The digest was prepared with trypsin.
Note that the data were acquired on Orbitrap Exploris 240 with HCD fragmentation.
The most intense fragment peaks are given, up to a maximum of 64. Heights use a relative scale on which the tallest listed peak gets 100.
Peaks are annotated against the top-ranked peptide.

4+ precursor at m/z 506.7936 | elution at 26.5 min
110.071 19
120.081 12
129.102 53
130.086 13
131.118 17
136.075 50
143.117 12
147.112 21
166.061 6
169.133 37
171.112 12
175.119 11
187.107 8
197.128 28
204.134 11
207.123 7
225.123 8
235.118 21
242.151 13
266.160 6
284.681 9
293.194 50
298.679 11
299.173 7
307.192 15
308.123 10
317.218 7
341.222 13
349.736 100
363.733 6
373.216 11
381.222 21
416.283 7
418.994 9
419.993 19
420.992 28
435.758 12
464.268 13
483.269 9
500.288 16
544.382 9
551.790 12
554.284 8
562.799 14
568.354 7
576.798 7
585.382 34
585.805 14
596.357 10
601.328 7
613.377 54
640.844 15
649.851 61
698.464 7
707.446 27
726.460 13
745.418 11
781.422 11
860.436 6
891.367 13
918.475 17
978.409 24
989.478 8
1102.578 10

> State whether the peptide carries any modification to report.
The answer is no.

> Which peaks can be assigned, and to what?
147.112 is y1 +K, 381.222 is y3 +PH, 745.418 is y6 +ARH, 373.216 is y6 2+, 989.478 is y8 +ED, 1102.578 is y9 +I, 551.790 is y9 2+, 601.328 is y10 2+ +V, 649.851 is y11 2+ +P, 500.288 is b4, 613.377 is b5 +I, 307.192 is b5 2+, 726.460 is b6 +I, 363.733 is b6 2+, 129.102 is y1-H2O, 130.086 is y1-NH3, 266.160 is y2-H2O, 640.844 is y11-H2O 2+, 483.269 is b4-NH3, 298.679 is b5-NH3 2+, 585.382 is a5, 698.464 is a6, 554.284 is internal PVIED, 110.071 is imm H

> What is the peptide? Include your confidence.
KRTNIIPVIEDARHPHK
Match probability: 99%

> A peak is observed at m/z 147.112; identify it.
You are looking at y1 at m/z 147.112, which corresponds to the last residue (K), charge 1+.